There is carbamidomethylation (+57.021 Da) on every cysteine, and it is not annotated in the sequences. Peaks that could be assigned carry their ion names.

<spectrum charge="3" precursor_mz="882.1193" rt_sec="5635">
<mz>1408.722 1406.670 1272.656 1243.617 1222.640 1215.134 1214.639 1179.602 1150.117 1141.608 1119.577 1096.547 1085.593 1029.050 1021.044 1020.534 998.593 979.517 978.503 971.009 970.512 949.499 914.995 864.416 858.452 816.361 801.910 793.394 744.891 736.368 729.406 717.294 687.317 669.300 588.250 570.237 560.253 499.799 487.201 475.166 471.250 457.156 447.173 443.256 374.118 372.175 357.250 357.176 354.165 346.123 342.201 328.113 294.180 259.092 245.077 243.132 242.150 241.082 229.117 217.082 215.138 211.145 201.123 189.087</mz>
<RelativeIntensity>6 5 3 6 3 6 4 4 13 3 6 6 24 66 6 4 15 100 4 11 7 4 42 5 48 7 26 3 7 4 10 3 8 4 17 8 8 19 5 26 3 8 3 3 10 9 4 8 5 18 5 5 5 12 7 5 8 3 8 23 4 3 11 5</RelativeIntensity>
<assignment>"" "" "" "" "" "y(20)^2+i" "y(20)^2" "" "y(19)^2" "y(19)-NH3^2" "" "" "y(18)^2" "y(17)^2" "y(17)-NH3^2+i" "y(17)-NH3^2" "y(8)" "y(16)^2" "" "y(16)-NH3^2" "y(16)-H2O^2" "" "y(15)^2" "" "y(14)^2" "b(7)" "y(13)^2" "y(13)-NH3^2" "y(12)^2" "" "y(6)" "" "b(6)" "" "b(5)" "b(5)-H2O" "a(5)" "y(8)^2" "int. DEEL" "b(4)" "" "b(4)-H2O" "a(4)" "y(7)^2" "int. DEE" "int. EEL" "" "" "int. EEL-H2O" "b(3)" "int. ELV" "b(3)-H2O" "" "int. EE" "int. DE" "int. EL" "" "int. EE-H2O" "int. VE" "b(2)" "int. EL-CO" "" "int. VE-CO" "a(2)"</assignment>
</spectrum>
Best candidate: TDEELVEIINNNFDLRPGCLLR(me) (likely); alternatively TDEELVEIINNNFDLR(me)PGCLLR (long shot)
Too few site-determining ions to place the modification firmly.
Protein's organism: Ectocarpus siliculosus; Neutral mass: 2643.336 Da

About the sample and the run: The biological source of the sample is Ectocarpus siliculosus. Conditions of this sample: strain: Ec32; material: histones from isolated nuclei; extract: acid-extracted histones, SDS-PAGE gel band, protease digest. enzyme=trypsin. Spectra were recorded on Q Exactive HF-X using HCD fragmentation.